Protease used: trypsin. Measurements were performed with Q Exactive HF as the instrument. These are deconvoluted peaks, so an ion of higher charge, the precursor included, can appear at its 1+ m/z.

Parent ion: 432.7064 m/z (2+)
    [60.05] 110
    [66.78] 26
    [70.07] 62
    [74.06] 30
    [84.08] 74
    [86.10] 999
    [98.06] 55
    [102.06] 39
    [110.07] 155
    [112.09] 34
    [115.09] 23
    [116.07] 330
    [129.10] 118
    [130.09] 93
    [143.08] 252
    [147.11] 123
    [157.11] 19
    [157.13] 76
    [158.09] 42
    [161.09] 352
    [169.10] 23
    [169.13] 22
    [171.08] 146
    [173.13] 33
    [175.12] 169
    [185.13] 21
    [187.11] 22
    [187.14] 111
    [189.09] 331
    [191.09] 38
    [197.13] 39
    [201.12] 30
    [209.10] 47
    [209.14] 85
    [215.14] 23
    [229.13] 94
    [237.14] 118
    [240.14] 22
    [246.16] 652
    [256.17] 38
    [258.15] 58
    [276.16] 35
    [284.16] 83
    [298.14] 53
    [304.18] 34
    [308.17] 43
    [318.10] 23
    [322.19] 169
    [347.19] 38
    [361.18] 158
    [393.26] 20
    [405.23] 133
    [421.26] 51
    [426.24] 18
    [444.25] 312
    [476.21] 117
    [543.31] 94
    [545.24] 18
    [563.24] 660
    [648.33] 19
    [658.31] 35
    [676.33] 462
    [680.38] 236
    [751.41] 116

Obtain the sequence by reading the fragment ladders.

With a charge of 2+, the precursor at m/z 432.7064 amounts to 863.398 Da as a neutral molecule.

Reading the y ions from the C-terminus, with water plus a proton (19.018) as the start:
y1 175.12: +156.10 = R
y2 246.16: +71.04 = A
y3 361.18: +115.02 = D
y4 476.21: +115.03 = D
y5 563.24: +87.03 = S
y6 676.33: +113.09 = L/I
What remains between the final y ion and the whole peptide (MH+)? 188.08 = a gap that fits G + M, or S + T (order open)

Result: <188.08>LSDDAR, incomplete where a mass is shown. L is written for L/I.

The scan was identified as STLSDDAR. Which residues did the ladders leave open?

Gap 188.08 -> ST (188.080)
Calculated mass 863.398 Da; observed 863.398 Da.

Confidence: 0.99
Assignments:
60.05,a1
74.06,immonium T
86.10,immonium L/I
112.09,immonium R-NH3
157.11,y1-H2O
158.09,y1-NH3
161.09,a2
171.08,b2-H2O
173.13,LS-CO internal
175.12,y1
187.14,TL-CO internal
189.09,b2
197.13,TL-H2O internal
201.12,LS internal
215.14,TL internal
229.13,y2-NH3
246.16,y2
284.16,b3-H2O
318.10,SDD internal
361.18,y3
476.21,y4
545.24,y5-H2O
563.24,y5
658.31,y6-H2O
676.33,y6